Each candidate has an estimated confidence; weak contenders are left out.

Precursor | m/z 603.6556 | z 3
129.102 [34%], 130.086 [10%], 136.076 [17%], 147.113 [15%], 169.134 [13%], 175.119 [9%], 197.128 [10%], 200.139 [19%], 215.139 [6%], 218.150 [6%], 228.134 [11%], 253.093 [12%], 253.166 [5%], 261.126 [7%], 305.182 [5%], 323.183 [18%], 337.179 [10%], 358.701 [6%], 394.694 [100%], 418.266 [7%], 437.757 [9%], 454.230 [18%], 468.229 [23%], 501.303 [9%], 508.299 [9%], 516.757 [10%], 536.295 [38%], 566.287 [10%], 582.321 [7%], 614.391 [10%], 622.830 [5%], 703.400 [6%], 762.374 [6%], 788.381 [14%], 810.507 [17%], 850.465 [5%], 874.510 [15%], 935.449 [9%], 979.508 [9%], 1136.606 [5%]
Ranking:
* LREHHDFPVIM(ox)LSAK 0.99
Chemical formula: C81H129N23O22S; Mass error: +2.6 ppm; Cleavages seen: 11 of 14; Species: Roseburia intestinalis; Measured neutral mass: 1807.945 Da
Fragment matches: 394.694: b6^2+; 536.295: b4; 129.102: y1-18; 468.229: b7^2+; 200.139: y2-18; 810.507: y8-64; 874.510: y8; 147.113: y1; 788.381: b6; 169.134: internal PV-28; 253.093: internal HD; 516.757: b8^2+; 566.287: b9^2+; 337.179: b5^2+; 130.086: y1-17; 197.128: internal PV; 614.391: y6-64; 508.299: a4; 501.303: y5-64; 935.449: b7; 437.757: y8^2+; 582.321: p-64^3+; 418.266: y4; 261.126: internal IM(ox); 218.150: y2; 305.182: y3; 622.830: b10^2+; 253.166: b2-17; 1136.606: y10

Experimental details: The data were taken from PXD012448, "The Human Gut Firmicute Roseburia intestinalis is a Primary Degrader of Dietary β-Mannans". The sample material stems from Roseburia intestinalis L1-82. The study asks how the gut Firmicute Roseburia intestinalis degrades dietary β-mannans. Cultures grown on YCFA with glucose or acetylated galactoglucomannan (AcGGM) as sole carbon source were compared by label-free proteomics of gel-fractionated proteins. The sample: strain: L1-82; genome: PRJNA30005; medium: YCFA with 0.5% acetylated galactoglucomannan; time: mid-exponential phase. The digesting enzyme was trypsin. Peptides were fragmented with HCD and the spectra were recorded on Q Exactive.